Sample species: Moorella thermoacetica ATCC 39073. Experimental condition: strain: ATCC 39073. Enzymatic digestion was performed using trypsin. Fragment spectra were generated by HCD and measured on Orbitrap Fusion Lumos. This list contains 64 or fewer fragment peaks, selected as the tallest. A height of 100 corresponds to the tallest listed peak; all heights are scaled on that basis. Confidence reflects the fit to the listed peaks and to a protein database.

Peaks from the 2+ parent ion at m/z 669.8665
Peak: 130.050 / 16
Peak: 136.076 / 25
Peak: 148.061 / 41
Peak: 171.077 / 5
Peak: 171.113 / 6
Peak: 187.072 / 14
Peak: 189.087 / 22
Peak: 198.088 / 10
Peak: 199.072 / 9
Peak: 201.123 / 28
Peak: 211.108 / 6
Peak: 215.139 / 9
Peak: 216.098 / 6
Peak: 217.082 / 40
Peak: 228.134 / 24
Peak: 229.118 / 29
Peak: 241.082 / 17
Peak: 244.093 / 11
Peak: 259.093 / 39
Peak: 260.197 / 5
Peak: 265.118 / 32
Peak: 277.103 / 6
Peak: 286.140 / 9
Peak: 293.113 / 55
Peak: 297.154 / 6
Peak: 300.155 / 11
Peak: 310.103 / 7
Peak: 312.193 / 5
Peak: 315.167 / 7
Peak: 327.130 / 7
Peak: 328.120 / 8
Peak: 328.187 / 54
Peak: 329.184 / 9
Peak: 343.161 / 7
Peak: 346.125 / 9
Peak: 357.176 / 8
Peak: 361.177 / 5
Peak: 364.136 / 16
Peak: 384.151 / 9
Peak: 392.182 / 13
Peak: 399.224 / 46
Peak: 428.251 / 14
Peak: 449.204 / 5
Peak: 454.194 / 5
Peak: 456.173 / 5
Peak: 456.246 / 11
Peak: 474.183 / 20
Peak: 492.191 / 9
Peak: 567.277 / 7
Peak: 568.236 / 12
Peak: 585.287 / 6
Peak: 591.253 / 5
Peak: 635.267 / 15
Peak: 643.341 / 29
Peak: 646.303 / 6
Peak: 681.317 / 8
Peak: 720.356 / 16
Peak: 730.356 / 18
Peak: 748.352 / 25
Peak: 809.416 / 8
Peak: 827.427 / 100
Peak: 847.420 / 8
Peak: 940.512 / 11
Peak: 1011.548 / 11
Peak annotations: {"y2": 260.197, "y6": 643.341, "y8": 827.427, "y9": 940.512, "y10": 1011.548, "b2": 229.118, "b3": 328.187, "b4": 399.224, "y7-NH3++": 357.176, "y8-H2O": 809.416, "b2-H2O": 211.108, "a2": 201.123, "internal-GDI": 286.140, "internal-PNGD": 384.151, "internal-PSPNGD": 568.236}
Putative peptide: DIVAIPSPNGDIK [confident, 99%]
Mods: none
Bond coverage: 6 of 12
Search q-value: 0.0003
Neutral mass: 1337.718 Da
Stretches of unproven order: D1-I2, P6-S7, P8-D11, I12-K13
Probably co-isolated: YEVGEGIVQSEE (2+, m/z 669.81): y1 148.061, y2 277.103, b2 293.113, y3 364.136, b3 392.182, b4 449.204, y4 492.191, b6 635.267, b7 748.352, b8 847.420